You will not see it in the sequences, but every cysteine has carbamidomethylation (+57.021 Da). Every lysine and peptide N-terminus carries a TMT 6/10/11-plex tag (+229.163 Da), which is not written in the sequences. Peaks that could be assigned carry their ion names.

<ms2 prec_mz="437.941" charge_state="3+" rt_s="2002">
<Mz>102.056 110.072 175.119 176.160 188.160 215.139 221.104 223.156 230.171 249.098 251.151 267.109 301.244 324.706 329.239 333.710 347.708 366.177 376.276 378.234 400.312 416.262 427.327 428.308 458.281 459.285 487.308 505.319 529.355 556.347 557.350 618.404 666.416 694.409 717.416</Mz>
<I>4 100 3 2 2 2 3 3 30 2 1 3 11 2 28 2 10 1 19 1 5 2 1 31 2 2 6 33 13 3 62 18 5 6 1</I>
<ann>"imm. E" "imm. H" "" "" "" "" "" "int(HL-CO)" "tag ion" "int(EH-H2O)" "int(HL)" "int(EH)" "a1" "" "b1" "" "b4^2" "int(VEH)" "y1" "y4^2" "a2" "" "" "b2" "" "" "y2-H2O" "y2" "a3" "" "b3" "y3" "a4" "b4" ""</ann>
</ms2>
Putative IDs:
#1 VVEHLEK (near certain, 99%)
Molecular formula: C54[13C]8H104N12[15N]2O16 | Monoisotopic mass: 1310.7964 Da | Residues the ladder does not order: none

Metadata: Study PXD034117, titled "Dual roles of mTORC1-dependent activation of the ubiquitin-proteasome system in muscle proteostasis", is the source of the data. The origin of the sample is Mus musculus. Recorded for this sample: material: skeletal muscle. The digest was prepared with trypsin. These spectra were measured on Q Exactive HF.